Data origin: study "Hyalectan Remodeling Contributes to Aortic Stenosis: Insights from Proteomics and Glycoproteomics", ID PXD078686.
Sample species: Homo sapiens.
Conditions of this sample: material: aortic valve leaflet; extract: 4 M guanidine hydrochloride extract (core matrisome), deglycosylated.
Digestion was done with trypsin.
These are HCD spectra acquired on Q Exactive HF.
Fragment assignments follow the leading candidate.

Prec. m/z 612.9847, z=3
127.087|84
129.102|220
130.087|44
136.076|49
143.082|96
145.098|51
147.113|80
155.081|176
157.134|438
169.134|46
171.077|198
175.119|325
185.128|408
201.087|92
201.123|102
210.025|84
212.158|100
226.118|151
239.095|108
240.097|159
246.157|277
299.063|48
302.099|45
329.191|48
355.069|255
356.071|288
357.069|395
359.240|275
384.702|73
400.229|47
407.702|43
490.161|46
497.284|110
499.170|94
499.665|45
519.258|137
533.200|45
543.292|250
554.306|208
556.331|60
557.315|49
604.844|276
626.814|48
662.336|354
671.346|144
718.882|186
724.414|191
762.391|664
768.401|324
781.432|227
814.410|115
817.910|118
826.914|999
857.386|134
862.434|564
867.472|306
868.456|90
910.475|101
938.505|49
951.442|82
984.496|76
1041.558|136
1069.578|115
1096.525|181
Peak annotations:
| m/z | ion |
|---|---|
| 127.087 | internal PG-CO |
| 155.081 | internal PG |
| 157.134 | a2 |
| 175.119 | y1 |
| 185.128 | b2 |
| 201.087 | internal AE |
| 201.123 | internal SL |
| 226.118 | internal APG |
| 246.157 | y2 |
| 384.702 | y8 2+ |
| 543.292 | y5 |
| 626.814 | y12 2+ |
| 662.336 | y13 2+ |
| 671.346 | y7 |
| 718.882 | y14 2+ |
| 762.391 | y15 2+ |
| 768.401 | y8 |
| 817.910 | y16-H2O 2+ |
| 826.914 | y16 2+ |
| 862.434 | y17 2+ |
| 1096.525 | y11 |
Hits:
1) LAESLARPC(cam)APGAPAEAR [99%]
Elemental formula: C77H129N25O25S
Precursor error: +0.6 ppm
Cleavages seen: 12 of 17
Protein: Pentraxin-related protein PTX3 (PTX3, P26022)
Position in protein: 95-112
Taxon: Homo sapiens
Order not shown by the fragments: P8-A10, G12-A13, P14-E16